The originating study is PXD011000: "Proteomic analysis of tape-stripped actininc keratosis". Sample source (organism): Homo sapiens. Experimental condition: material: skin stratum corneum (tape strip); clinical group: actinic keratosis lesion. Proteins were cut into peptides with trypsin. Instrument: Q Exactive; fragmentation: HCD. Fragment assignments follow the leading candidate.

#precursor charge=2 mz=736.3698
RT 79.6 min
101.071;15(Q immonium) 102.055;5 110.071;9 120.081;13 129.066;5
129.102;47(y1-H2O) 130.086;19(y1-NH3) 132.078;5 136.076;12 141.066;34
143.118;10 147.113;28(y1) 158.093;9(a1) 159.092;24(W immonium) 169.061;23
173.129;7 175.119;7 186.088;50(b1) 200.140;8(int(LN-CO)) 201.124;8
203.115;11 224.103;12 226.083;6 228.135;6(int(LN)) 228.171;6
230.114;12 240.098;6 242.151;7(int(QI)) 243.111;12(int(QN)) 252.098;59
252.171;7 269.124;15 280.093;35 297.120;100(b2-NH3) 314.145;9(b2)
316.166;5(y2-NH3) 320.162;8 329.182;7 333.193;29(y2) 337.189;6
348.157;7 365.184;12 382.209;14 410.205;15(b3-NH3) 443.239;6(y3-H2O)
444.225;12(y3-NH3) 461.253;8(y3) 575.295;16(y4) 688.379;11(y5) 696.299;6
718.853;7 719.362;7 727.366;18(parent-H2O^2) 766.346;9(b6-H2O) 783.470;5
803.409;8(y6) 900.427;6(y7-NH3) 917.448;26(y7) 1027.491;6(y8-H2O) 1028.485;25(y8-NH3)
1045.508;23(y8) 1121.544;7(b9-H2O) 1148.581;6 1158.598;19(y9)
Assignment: [Carbamidomethyl]-QQIQNDLNQWK (0.85)
Theoretical neutral mass: 1470.7215 Da
Share of listed intensity explained: 60%
Bond coverage: 10 of 10
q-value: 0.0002
Protein: Desmoplakin (DSP, P15924)
Protein's organism: Homo sapiens
Stretches of unproven order: none